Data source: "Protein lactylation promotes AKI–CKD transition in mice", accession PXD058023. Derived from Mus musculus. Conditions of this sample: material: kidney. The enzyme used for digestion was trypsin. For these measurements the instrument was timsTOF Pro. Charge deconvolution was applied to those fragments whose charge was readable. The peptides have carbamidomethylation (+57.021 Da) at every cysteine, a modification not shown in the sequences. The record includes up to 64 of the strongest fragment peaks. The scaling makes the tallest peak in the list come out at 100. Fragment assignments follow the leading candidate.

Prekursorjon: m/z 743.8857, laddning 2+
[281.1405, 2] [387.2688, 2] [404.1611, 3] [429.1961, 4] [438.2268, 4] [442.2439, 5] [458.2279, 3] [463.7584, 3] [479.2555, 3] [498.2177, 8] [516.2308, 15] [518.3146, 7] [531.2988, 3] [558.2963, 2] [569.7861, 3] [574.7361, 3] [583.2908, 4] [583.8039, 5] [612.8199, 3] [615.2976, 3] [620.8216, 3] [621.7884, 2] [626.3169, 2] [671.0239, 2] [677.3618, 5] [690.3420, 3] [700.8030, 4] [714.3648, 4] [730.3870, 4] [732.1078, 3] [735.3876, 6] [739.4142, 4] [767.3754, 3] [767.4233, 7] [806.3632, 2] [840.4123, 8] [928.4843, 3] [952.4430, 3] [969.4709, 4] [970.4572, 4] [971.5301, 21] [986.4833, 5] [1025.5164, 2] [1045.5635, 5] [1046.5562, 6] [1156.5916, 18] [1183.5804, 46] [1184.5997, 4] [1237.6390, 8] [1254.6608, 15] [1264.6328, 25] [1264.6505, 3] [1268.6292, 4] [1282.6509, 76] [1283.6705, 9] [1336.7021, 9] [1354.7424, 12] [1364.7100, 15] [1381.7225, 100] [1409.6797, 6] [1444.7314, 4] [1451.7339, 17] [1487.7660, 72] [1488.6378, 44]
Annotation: 1381.7225 -> b11 | 1282.6509 -> b10 | 1183.5804 -> b9 | 971.5301 -> y8 | 516.2308 -> b4 | 1364.7100 -> b11-NH3 | 1254.6608 -> a10 | 498.2177 -> b4-H2O | 840.4123 -> b7 | 518.3146 -> y4 | 583.2908 -> b9-H2O++ | 969.4709 -> b8 | 458.2279 -> internal NEK[hydroxyisobutyryl] | 952.4430 -> b8-NH3 | 1264.6505 -> b10-H2O
Putative IDs:
1. EKEEPLNEK[hydroxyisobutyryl]VVS (highly likely, 90%)
Mods: hydroxyisobutyrylation on K9; Elemental formula: C64H107N15O25; Matched intensity: 48%; Measured neutral mass: 1485.757 Da; Order not shown by the fragments: E1-E4, P5-N7